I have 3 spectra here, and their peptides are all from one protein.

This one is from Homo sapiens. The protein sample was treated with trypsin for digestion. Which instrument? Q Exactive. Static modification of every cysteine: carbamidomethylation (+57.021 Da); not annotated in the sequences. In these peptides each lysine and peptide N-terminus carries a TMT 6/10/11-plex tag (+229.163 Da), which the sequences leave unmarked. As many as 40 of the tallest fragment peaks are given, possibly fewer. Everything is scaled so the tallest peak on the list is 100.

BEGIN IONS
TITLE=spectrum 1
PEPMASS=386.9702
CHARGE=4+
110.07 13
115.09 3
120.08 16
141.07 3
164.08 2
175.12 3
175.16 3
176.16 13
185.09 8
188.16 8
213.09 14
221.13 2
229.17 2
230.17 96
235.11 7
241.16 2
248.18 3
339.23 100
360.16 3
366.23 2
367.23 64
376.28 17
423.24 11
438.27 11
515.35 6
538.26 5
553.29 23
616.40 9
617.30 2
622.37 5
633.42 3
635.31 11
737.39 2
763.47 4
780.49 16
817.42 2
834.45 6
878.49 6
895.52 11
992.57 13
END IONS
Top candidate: HADPDFTRK (99%)
Marked peaks: {"a1": 339.23, "intact tag": 230.17, "b1": 367.23, "b3": 553.29, "y1": 376.28, "y4": 780.49, "Imm-F": 120.08, "internal DP": 213.09, "y6": 992.57, "Imm-H": 110.07, "y5": 895.52, "b2": 438.27, "y3-NH3": 616.40, "internal DP-CO": 185.09, "y2-NH3": 515.35, "y5-NH3": 878.49, "y4-NH3": 763.47, "internal PDF": 360.16, "y3": 633.42, "internal PDFTR": 617.30}

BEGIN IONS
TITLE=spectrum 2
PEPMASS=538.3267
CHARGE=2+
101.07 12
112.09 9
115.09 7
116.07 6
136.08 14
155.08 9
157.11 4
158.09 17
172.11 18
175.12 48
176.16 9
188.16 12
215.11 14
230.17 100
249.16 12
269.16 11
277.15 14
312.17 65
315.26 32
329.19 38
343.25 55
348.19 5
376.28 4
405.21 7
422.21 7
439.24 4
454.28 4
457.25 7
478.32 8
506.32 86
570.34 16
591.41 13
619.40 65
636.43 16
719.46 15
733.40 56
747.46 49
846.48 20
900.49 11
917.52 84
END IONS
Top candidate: IYLQPGR (99%)
Marked peaks: {"intact tag": 230.17, "b2": 506.32, "b3": 619.40, "y3-NH3": 312.17, "y6": 733.40, "b1": 343.25, "b4": 747.46, "y1": 175.12, "y3": 329.19, "a1": 315.26, "y1-NH3": 158.09, "y5": 570.34, "a4": 719.46, "Imm-Y": 136.08, "y2-NH3": 215.11, "y5-NH3^2+": 277.15, "a3": 591.41, "Imm-Q": 101.07, "internal PG": 155.08, "Imm-R-NH3": 112.09, "a2": 478.32, "y4": 457.25, "internal YLQ": 405.21, "y1-H2O": 157.11, "y4-H2O": 439.24}

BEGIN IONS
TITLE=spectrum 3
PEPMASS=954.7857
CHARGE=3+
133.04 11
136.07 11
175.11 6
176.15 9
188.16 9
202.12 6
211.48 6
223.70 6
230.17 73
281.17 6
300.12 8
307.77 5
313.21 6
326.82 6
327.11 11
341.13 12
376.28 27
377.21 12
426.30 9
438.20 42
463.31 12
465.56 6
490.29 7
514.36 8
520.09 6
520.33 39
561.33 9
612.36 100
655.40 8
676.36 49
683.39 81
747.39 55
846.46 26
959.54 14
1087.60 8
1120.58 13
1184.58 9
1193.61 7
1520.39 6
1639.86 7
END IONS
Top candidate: M[+15.9949]LADAPPQDPSCCSGALYYGSK (99%)
Marked peaks: {"b4-CH4SO": 612.36, "y4": 683.39, "intact tag": 230.17, "b5": 747.39, "b4": 676.36, "internal PPQD": 438.20, "y3": 520.33, "y1": 376.28, "y5": 846.46, "y6": 959.54, "b9-CH4SO": 1120.58, "b1": 377.21, "y2": 463.31, "b9": 1184.58, "b2-CH4SO": 426.30, "b3": 561.33, "internal DPS": 300.12, "y8": 1087.60, "b2": 490.29}

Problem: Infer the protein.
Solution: Inter-alpha-trypsin inhibitor heavy chain H2 (ITIH2, P19823).

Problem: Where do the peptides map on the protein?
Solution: IYLQPGR (198-204), HADPDFTRK (574-582), MLADAPPQDPSCCSGALYYGSK (639-660).

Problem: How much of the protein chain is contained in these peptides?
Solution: The protein has 946 residues and they cover 38 of them (4%).